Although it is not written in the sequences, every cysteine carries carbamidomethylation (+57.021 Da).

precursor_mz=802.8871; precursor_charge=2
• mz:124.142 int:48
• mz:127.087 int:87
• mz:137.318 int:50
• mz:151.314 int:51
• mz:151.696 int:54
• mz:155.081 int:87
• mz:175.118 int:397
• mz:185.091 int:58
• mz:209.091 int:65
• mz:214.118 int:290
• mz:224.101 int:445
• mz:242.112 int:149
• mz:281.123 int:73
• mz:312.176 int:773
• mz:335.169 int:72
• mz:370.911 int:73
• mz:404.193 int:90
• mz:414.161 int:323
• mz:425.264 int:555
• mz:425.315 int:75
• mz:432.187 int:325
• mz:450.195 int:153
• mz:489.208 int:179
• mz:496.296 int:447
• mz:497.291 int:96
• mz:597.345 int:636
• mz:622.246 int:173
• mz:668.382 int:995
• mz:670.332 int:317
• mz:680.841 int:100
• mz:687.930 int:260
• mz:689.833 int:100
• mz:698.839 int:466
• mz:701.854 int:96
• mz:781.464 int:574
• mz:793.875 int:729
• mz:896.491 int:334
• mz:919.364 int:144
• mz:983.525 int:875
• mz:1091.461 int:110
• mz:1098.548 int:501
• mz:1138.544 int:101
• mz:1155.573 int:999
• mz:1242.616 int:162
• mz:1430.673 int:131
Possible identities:
1. [-17.0265]-QPGPSGDSDLATALHR (0.99)
Mods: cyclisation to pyroglutamate on the N-terminus
Elemental formula: C67H105N21O25
Calculated monoisotopic mass: 1603.7590 Da
Precursor mass error: +0.4 ppm
Protein: Trafficking kinesin-binding protein 2 (TRAK2, O60296)
Position in protein: 473-488
Protein's organism: Homo sapiens
Order not fixed by the main ion series: Q1-P2
Assigned peaks:
| m/z | ion |
|---|---|
| 127.087 | internal PG-CO |
| 155.081 | internal PG |
| 175.118 | y(1) |
| 185.091 | internal PS |
| 209.091 | b(2) |
| 224.101 | internal GPS-H2O |
| 242.112 | internal GPS |
| 312.176 | y(2) |
| 425.264 | y(3) |
| 432.187 | b(5)-H2O |
| 450.195 | b(5) |
| 489.208 | b(6)-H2O |
| 496.296 | y(4) |
| 597.345 | y(5) |
| 622.246 | b(7) |
| 668.382 | y(6) |
| 670.332 | y(13)(2+) |
| 689.833 | y(14)-H2O(2+) |
| 698.839 | y(14)(2+) |
| 781.464 | y(7) |
| 793.875 | parent-H2O(2+) |
| 896.491 | y(8) |
| 983.525 | y(9) |
| 1091.461 | b(12)-H2O |
| 1098.548 | y(10) |
| 1138.544 | y(11)-NH3 |
| 1155.573 | y(11) |
| 1242.616 | y(12) |

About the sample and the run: In terms of species, the sample is from Homo sapiens. Frag. method: HCD.